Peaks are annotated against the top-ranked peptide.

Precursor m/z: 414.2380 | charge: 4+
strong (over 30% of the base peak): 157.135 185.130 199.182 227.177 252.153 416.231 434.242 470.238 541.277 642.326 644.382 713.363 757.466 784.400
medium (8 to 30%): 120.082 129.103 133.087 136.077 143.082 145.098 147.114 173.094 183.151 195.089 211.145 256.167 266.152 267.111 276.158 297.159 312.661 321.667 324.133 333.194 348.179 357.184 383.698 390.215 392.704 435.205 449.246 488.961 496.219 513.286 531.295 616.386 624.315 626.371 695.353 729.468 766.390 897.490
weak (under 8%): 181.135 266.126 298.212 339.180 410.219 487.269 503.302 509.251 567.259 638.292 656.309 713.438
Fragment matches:
147.114	y1 +K
276.158	y2 +E
470.238	y4 +GH
541.277	y5 +A
642.326	y6 +T
321.667	y6^2
713.363	y7 +A
357.184	y7^2
784.400	y8 +A
392.704	y8^2
897.490	y9 +L
449.246	y9^2
333.194	b3 +KGF
434.242	b4 +T
531.295	b5 +P
266.152	b5^2
644.382	b6 +L
757.466	b7 +I
129.103	y1-H2O
624.315	y6-H2O
312.661	y6-H2O^2
695.353	y7-H2O
348.179	y7-H2O^2
766.390	y8-H2O
383.698	y8-H2O^2
416.231	b4-H2O
513.286	b5-H2O
626.371	b6-H2O
503.302	a5
616.386	a6
729.468	a7
143.082	int(AA)
145.098	int(AT-CO)
157.135	int(LA-CO)
173.094	int(AT)
183.151	int(PL-CO)
185.130	int(LA)
195.089	int(GH)
199.182	int(LI-CO)
211.145	int(PL)
227.177	int(LI)
256.167	int(LAA)
266.126	int(AGH)
267.111	int(HE)
298.212	int(ILA)
324.133	int(GHE)
120.082	imm F
Assignment: KGFTPLILAATAGHEK (99%)
Mods: none | Formula: C76H124N20O21 | Theoretical neutral mass: 1652.9250 Da | Explained intensity: 89% | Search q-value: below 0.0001 | Protein match: Ankyrin repeat domain-containing protein 17 isoform X1 (LOC113496677, A0A7E5VUF2) | Position in protein: 1290-1305 | Measured neutral mass: 1652.923 Da

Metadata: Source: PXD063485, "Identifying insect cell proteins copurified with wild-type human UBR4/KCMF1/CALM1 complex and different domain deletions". Source species: Trichoplusia ni. Recorded for this sample: strain: High Five cells; material: purified recombinant human UBR4/KCMF1/CALM1 complex with copurified insect proteins; extract: HisTrap affinity and size-exclusion purification. The digest was prepared with trypsin. Spectra from Orbitrap Exploris 480, fragmentation method HCD.